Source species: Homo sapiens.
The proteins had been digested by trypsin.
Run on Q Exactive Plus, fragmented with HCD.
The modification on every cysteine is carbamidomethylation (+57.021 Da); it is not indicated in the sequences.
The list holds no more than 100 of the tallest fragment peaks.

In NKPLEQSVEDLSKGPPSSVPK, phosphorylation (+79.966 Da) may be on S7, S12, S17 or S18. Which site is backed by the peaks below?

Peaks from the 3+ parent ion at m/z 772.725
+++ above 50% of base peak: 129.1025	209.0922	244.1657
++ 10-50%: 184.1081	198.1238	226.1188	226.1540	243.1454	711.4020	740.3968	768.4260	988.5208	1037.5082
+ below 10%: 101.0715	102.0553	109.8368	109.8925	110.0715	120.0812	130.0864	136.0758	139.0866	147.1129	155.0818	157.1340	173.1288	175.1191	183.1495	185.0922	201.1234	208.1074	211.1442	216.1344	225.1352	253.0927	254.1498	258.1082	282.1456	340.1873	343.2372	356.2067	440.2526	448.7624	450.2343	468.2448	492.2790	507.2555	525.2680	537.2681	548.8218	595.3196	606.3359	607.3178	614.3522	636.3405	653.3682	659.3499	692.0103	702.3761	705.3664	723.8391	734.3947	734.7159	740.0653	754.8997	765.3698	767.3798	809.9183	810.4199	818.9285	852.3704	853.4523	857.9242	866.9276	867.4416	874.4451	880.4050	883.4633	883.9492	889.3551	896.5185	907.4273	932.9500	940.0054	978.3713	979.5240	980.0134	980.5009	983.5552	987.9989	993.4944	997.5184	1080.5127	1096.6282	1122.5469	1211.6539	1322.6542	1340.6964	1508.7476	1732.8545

On the basis of y11^2 at 548.8218, y12^2 at 606.3359 and y10 at 983.5552, the site that fits is S7, not S12. ion(s): y9^2 at 448.7624, y7 at 711.4020 and y8 at 768.4260 | fits: S7 | does not fit: S17. The ion evidence from y9^2 at 448.7624, y7 at 711.4020 and y8 at 768.4260 matches a modified S7 and not a modification on S18. The site is S7: NKPLEQS[Phospho]VEDLSKGPPSSVPK.

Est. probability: 99%
Peak identities: 101.0715 = immonium Q, 102.0553 = immonium E, 129.1025 = y1-H2O, 130.0864 = y1-NH3, 147.1129 = y1, 155.0818 = internal GP, 173.1288 = internal LS-CO, 183.1495 = internal PL-CO, 185.0922 = internal PS, 198.1238 = internal SK-H2O, 201.1234 = internal LS, 211.1442 = internal PL, 216.1344 = internal SK, 225.1352 = b2-H2O, 226.1188 = b2-NH3, 226.1540 = y2-H2O, 243.1454 = b2, 244.1657 = y2, 258.1082 = internal EQ, 282.1456 = internal PPS, 340.1873 = internal PLE, 343.2372 = y3, 356.2067 = y7^2, 440.2526 = y9-NH3^2, 448.7624 = y9^2, 468.2448 = internal PLEQ, 492.2790 = y10^2, 548.8218 = y11^2, 606.3359 = y12^2, 614.3522 = y6, 692.0103 = y19^3, 711.4020 = y7, 740.0653 = parent-H3PO4^3, 740.3968 = parent-H3PO4^3+i, 754.8997 = y15-H3PO4^2, 768.4260 = y8, 818.9285 = y16-H3PO4^2, 883.4633 = y17-H3PO4^2, 896.5185 = y9, 940.0054 = y18-H3PO4^2, 983.5552 = y10, 987.9989 = b19-H3PO4^2, 988.5208 = y19-H3PO4^2, 1037.5082 = y19^2, 1096.6282 = y11, 1122.5469 = b10-H3PO4, 1211.6539 = y12, 1322.6542 = b12-H3PO4, 1340.6964 = y13